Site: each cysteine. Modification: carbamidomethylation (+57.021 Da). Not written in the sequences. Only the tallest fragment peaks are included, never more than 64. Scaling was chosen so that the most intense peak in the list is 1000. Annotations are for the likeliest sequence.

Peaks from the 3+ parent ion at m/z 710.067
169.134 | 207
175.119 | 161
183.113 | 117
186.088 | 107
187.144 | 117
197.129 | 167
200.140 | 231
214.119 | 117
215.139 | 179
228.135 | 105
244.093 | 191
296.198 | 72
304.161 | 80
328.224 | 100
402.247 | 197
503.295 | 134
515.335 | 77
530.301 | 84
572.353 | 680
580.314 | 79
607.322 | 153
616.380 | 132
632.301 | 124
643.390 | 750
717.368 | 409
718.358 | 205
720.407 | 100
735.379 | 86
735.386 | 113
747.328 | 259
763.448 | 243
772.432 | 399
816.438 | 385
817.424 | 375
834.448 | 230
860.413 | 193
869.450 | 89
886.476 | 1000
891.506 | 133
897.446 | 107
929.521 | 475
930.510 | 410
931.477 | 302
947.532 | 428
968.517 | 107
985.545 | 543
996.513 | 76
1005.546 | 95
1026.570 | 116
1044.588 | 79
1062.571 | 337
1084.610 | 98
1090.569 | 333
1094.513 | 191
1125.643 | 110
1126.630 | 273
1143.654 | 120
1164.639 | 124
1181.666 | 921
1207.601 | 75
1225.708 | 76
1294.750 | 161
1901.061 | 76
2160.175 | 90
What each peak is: 175.119 -> y1 +R, 402.247 -> y3 +VQ, 515.335 -> y4 +L, 572.353 -> y5 +G, 643.390 -> y6 +A, 772.432 -> y7 +E, 886.476 -> y8 +N, 985.545 -> y9 +V, 1084.610 -> y10 +V, 1181.666 -> y11 +P, 1294.750 -> y12 +L, 1901.061 -> y17, 228.135 -> b2 +QV, 735.379 -> b6, 834.448 -> b7 +V, 947.532 -> b8 +L, 1044.588 -> b9 +P, 1143.654 -> b10 +V, 869.450 -> y8-NH3, 968.517 -> y9-NH3, 1164.639 -> y11-NH3, 580.314 -> b5-H2O, 717.368 -> b6-H2O, 718.358 -> b6-NH3, 816.438 -> b7-H2O, 817.424 -> b7-NH3, 929.521 -> b8-H2O, 930.510 -> b8-NH3, 1026.570 -> b9-H2O, 1125.643 -> b10-H2O, 1126.630 -> b10-NH3, 200.140 -> a2, 169.134 -> internal PV-CO, 197.129 -> internal PV, 214.119 -> internal VN, 244.093 -> internal NE, 296.198 -> internal PVV
Candidate sequences:
1) QVLEQHVLPVVNEAGLVQR (confidence 99%)
Molecular formula: C94H158N28O28
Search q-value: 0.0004
Protein match: SEC-C domain-containing protein (HWQ14_16325, A0A7H8UI14)
Protein's organism: Enterobacter cloacae

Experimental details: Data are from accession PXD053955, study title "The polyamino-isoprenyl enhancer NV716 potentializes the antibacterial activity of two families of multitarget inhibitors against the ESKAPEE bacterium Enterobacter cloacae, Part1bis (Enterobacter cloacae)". In terms of species, the sample is from Enterobacter cloacae. Sample conditions: strain: ATCC 23355; material: cell lysate; extract: streptavidin enrichment of click-labelled proteins. Digested with trypsin. Data were collected on Q Exactive Plus. These are deconvoluted peaks, so an ion of higher charge, the precursor included, can appear at its 1+ m/z.